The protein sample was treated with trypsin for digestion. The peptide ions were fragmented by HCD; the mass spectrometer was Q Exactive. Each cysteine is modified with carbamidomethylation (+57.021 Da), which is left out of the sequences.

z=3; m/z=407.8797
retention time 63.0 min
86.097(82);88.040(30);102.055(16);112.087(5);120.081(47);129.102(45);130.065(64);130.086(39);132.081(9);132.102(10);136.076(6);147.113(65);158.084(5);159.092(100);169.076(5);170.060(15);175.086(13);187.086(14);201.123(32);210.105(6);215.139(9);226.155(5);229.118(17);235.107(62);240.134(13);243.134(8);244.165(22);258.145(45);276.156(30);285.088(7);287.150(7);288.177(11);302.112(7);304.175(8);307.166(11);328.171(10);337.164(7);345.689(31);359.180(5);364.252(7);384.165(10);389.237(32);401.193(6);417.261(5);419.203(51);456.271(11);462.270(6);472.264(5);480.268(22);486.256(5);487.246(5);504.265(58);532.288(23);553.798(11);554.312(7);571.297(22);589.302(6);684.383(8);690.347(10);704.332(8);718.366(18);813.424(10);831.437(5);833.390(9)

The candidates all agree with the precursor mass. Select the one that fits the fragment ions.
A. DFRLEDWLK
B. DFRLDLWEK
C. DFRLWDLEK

DFRLWDLEK, listed as C.

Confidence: 99%
Peaks accounted for: 147.113 [y(1)], 276.156 [y(2)], 389.237 [y(3)], 504.265 [y(4)], 690.347 [y(5)], 480.268 [y(7)²⁺], 553.798 [y(8)²⁺], 419.203 [b(3)], 210.105 [b(3)²⁺], 532.288 [b(4)], 718.366 [b(5)], 833.390 [b(6)], 129.102 [y(1)-H2O], 130.086 [y(1)-NH3], 258.145 [y(2)-H2O], 486.256 [y(4)-H2O], 337.164 [y(5)-NH3²⁺], 401.193 [b(3)-H2O], 88.040 [a(1)], 235.107 [a(2)], 201.123 [DL-CO internal], 215.139 [LE-CO internal], 229.118 [DL internal], 243.134 [LE internal], 302.112 [WD internal], 304.175 [FR internal], 417.261 [FRL internal], 456.271 [RLW internal], 571.297 [RLWD internal], 86.097 [imm. L/I], 102.055 [imm. E], 112.087 [imm. R-NH3], 120.081 [imm. F], 159.092 [imm. W]